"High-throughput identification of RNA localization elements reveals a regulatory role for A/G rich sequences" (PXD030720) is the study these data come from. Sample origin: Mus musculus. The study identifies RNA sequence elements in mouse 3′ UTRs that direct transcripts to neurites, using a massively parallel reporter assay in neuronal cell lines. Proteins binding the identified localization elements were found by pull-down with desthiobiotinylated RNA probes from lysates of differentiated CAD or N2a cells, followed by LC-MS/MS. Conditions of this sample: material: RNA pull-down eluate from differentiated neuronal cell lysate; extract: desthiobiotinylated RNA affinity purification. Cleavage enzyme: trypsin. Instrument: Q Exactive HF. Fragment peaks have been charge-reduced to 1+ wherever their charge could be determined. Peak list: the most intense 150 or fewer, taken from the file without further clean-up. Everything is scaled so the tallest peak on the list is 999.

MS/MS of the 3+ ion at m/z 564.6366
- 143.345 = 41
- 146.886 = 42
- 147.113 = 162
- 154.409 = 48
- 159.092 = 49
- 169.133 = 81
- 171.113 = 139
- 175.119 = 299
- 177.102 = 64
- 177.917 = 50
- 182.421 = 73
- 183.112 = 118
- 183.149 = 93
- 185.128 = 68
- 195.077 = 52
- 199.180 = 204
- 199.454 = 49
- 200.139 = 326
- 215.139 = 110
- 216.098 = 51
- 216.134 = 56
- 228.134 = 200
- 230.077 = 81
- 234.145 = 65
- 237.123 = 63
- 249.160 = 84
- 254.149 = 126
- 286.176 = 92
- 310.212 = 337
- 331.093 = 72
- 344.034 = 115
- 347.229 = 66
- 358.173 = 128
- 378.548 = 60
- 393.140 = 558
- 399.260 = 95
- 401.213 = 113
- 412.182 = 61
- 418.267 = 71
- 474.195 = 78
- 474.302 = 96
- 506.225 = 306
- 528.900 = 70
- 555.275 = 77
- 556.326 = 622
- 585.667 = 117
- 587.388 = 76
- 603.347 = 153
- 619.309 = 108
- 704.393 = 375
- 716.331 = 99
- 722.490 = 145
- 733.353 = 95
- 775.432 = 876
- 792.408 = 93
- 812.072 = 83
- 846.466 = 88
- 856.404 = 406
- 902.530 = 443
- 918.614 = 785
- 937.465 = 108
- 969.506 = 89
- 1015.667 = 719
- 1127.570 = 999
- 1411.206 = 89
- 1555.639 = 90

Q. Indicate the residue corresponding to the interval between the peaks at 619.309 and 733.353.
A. A gap of 114.044 fits asparagine (N), residue mass 114.043.

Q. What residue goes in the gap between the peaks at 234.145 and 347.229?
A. Gap 113.084: leucine or isoleucine (L/I), residue mass 113.084.

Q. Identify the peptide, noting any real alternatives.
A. NDYLLNLAATNAAISK - confident, 99%

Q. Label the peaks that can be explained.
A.
147.113: y_1
216.134: y_2-H2O
230.077: b_2
234.145: y_2
347.229: y_3
358.173: internal AATN
393.140: b_3
418.267: y_4
506.225: b_4
603.347: y_6
619.309: b_5
704.393: y_7
716.331: b_6-NH3
733.353: b_6
775.432: y_8
846.466: y_9

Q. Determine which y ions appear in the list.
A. y1, y2, y3, y4, y6, y7, y8 and y9.